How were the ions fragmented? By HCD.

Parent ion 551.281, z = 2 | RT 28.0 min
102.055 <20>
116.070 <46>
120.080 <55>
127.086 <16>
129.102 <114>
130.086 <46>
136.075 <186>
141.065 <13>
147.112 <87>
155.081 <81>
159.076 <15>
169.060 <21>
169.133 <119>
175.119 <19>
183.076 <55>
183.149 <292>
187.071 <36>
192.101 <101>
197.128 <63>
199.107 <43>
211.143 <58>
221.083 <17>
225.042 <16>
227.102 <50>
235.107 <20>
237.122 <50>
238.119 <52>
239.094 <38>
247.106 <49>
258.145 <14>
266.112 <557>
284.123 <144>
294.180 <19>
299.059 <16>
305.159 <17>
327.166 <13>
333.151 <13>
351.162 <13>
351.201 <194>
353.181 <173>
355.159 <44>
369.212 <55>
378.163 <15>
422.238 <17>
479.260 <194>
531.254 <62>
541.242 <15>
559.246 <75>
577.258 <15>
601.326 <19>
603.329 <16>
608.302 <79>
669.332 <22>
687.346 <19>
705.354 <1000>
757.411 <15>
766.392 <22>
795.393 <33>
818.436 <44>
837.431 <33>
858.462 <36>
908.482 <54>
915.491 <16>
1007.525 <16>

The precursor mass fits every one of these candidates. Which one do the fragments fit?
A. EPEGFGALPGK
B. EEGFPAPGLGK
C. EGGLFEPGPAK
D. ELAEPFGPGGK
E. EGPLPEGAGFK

E, namely EGPLPEGAGFK.

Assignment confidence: firm, 99%
Assigned peaks: 147.112 -> y1 | 294.180 -> y2 | 351.201 -> y3 | 422.238 -> y4 | 479.260 -> y5 | 608.302 -> y6 | 705.354 -> y7 | 353.181 -> y7^2 | 818.436 -> y8 | 915.491 -> y9 | 187.071 -> b2 | 284.123 -> b3 | 129.102 -> y1-H2O | 130.086 -> y1-NH3 | 687.346 -> y7-H2O | 169.060 -> b2-H2O | 266.112 -> b3-H2O | 102.055 -> a1 | 159.076 -> a2 | 127.086 -> int GP-CO | 155.081 -> int GP | 183.149 -> int PL-CO | 199.107 -> int PE-CO | 211.143 -> int PL | 227.102 -> int PE | 355.159 -> int PEGA | 559.246 -> int PEGAGF | 120.080 -> immonium F